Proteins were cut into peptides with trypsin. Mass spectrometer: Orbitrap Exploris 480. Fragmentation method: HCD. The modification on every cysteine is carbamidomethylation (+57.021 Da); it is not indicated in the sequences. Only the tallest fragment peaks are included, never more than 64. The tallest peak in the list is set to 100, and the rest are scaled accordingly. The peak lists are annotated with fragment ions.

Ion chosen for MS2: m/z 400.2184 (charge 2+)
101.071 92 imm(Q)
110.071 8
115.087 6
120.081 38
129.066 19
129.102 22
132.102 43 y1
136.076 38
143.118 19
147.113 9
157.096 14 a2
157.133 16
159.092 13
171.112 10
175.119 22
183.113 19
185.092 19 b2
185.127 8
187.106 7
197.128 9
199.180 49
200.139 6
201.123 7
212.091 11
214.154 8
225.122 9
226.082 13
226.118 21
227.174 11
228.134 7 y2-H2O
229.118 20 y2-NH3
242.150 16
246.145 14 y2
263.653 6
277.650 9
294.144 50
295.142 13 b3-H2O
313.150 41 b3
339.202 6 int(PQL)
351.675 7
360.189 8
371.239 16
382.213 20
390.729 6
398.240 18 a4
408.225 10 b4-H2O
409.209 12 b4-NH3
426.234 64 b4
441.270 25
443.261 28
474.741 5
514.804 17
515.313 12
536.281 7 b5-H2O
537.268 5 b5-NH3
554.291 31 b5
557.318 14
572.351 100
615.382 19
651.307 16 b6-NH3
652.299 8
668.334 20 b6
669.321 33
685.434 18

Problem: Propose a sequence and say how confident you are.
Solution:
1. SPQLQNL	95%

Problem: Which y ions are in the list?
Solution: y1 and y2.

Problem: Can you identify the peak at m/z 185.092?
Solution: The ion b2 accounts for m/z 185.092: the first 2 residues (SP), charge 1+.

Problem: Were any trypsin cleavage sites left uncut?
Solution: No missed cleavages.

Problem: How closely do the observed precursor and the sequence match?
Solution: m/z calculated: 400.2191. Resulting error: -1.6 ppm.